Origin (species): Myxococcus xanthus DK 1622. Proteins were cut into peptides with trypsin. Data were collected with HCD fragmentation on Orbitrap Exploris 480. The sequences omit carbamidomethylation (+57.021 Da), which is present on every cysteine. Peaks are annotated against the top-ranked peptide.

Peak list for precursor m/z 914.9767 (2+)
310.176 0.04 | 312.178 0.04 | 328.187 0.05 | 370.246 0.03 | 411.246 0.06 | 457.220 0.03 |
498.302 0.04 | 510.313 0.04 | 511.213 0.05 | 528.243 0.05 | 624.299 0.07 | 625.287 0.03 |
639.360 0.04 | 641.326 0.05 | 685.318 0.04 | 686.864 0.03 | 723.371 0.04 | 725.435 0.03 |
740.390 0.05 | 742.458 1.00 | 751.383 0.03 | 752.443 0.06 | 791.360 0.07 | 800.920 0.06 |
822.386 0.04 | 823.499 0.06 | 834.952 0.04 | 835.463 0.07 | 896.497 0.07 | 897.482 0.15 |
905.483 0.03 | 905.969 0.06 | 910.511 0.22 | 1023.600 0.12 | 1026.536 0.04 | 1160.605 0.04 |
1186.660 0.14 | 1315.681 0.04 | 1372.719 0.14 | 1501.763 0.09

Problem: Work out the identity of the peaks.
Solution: {"310.176": "b(3)-H2O", "312.178": "y(2)", "328.187": "b(3)", "411.246": "y(3)", "510.313": "y(4)", "625.287": "b(6)-H2O", "639.360": "y(5)", "686.864": "y(12)++", "751.383": "y(13)++", "752.443": "y(6)", "800.920": "y(14)++", "905.969": "p-H2O++", "910.511": "y(8)", "1023.600": "y(9)", "1186.660": "y(10)", "1372.719": "y(12)", "1501.763": "y(13)"}

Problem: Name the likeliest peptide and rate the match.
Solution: EVVEGEYLSALEVVHR
Match confidence: 0.99

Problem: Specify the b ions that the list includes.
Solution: b3.

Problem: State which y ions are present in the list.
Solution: y2, y3, y4, y5, y6, y8, y9, y10, y12, y13 and y14.

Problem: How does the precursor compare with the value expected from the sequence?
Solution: From the calculated m/z, 914.9756, an error of +1.2 ppm follows.